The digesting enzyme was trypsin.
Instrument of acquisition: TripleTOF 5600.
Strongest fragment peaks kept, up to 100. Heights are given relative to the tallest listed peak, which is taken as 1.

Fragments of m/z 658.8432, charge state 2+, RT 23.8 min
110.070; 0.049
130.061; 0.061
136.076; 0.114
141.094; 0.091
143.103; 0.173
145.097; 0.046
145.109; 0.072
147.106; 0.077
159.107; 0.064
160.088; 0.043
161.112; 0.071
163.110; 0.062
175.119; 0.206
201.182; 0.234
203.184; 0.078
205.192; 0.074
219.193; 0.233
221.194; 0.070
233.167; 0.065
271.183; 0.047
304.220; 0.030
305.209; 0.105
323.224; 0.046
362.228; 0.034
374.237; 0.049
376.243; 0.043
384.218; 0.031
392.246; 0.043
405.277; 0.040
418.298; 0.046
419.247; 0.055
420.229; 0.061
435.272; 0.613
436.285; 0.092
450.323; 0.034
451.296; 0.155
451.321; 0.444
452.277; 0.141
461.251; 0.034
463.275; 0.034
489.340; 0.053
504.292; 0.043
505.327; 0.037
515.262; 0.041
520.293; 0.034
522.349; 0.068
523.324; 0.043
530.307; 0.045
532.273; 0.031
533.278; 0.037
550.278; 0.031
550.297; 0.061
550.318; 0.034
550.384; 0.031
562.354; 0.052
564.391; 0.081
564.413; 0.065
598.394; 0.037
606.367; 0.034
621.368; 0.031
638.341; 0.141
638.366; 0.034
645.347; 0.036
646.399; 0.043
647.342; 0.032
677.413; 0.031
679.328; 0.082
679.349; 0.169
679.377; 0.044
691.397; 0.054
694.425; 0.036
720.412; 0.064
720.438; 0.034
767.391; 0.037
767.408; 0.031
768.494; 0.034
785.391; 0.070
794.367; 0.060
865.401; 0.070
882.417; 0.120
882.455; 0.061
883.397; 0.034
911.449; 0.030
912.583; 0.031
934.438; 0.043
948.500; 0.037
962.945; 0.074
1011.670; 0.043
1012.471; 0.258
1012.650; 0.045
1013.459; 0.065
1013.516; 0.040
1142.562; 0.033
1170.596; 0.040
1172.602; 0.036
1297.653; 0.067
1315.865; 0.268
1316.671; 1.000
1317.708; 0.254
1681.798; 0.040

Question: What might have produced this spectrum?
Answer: [+304.2054]-FADEN[+0.9840]FIR (high, 99%)

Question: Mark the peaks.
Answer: 175.119 -> y1 | 435.272 -> y3 | 452.277 -> b1 | 523.324 -> b2 | 533.278 -> y4-NH3 | 550.297 -> y4 | 638.341 -> b3 | 679.349 -> y5 | 767.391 -> b4 | 794.367 -> y6 | 865.401 -> y7 | 882.417 -> b5 | 1012.471 -> b6-NH3 | 1142.562 -> b7 | 1316.671 -> precursor

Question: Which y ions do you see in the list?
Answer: y1, y3, y4, y5, y6 and y7.

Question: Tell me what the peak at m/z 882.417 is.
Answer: m/z 882.417 corresponds to b5, i.e. the first 5 residues (FADEN), charge 1+.